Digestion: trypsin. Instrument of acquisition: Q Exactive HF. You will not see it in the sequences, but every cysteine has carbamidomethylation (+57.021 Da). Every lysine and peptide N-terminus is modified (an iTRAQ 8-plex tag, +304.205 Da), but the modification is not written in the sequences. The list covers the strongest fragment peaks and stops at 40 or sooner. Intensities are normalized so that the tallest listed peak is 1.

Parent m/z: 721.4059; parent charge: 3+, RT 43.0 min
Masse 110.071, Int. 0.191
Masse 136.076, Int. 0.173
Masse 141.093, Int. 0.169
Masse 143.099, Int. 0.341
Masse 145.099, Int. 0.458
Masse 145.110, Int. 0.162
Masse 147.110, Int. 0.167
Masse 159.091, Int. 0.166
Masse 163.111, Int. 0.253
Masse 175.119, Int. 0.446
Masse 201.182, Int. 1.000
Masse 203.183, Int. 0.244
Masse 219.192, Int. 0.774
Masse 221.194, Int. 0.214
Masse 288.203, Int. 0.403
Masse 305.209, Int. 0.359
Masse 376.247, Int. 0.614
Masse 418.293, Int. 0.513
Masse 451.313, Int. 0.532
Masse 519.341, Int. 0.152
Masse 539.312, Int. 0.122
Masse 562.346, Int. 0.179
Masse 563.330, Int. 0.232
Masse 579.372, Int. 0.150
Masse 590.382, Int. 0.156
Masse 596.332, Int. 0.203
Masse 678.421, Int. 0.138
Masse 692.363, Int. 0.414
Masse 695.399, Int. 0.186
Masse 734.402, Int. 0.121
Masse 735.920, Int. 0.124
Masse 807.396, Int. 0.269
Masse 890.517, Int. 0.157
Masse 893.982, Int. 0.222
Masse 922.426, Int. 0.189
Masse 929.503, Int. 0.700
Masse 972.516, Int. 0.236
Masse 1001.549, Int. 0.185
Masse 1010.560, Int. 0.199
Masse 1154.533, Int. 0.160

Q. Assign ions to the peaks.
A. y1 +R at 175.12 | y5 at 563.33 | y6 +E at 692.36 | y7 +D at 807.40 | y8 +D at 922.43 | y10++ +LK at 734.40 | y13++ +YGV at 893.98 | b1 +A at 376.25 | b2 +Y at 539.31 | b3 +G at 596.33 | b4 +V at 695.40 | b7++ +LKD at 678.42 | b8++ +D at 735.92 | Imm-Y at 136.08 | whole tag at 305.21

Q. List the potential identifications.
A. AYGVLKDDEGIAFR
Probability: 99%